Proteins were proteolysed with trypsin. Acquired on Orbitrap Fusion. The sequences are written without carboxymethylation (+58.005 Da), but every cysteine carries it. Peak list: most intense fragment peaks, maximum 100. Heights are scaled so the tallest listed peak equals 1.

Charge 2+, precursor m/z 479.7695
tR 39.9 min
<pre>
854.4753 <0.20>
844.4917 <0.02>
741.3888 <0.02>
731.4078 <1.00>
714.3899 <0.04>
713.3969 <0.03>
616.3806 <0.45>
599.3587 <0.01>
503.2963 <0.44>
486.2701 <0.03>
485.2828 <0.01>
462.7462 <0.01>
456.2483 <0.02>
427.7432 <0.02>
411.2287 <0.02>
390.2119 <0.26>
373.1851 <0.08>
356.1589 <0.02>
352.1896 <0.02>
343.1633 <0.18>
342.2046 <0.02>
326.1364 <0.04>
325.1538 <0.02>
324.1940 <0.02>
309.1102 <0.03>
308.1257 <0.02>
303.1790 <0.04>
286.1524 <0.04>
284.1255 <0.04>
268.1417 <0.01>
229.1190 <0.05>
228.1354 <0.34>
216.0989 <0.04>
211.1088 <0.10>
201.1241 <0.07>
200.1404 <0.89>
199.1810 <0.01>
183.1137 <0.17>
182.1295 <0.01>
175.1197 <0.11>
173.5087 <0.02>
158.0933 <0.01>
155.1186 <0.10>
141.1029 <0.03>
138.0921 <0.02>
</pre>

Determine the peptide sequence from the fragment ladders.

For precursor m/z 479.7695 and charge 2+: neutral mass 957.524 Da.

The y series is read from the C-terminus and starts from water plus a proton (19.018):
y1 175.1197: +156.1019 = R
y2 303.1790: +128.0593 = Q
y3 390.2119: +87.0329 = S
y4 503.2963: +113.0844 = L/I
y5 616.3806: +113.0843 = L/I
y6 731.4078: +115.0272 = D
y7 844.4917: +113.0839 = L/I
From the final y ion to the full peptide (MH+): 114.04 = N

b ladder as read from the N-terminus, with a proton (1.007) as the base:
b2 228.1354: +227.1281 = possibly A + R, or L/I + N, or Q + V (order not shown)
b3 343.1633: +115.0279 = D
b4 456.2483: +113.0850 = L/I

The matched peptide is NLDIISQR, calculated mass 957.524 Da. The mass differences alone cannot distinguish L from I.

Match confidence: high
Assigned peaks:
| m/z | ion |
|---|---|
| 158.0933 | y1-NH3 |
| 175.1197 | y1 |
| 183.1137 | int(IS-H2O) |
| 200.1404 | a2 |
| 201.1241 | int(IS) |
| 211.1088 | b2-NH3 |
| 216.0989 | int(SQ) |
| 228.1354 | b2 |
| 229.1190 | int(LD) |
| 286.1524 | y2-NH3 |
| 303.1790 | y2 |
| 325.1538 | b3-H2O |
| 326.1364 | b3-NH3 |
| 342.2046 | int(LDI) |
| 343.1633 | b3 |
| 373.1851 | y3-NH3 |
| 390.2119 | y3 |
| 456.2483 | b4 |
| 485.2828 | y4-H2O |
| 486.2701 | y4-NH3 |
| 503.2963 | y4 |
| 599.3587 | y5-NH3 |
| 616.3806 | y5 |
| 713.3969 | y6-H2O |
| 731.4078 | y6 |
| 844.4917 | y7 |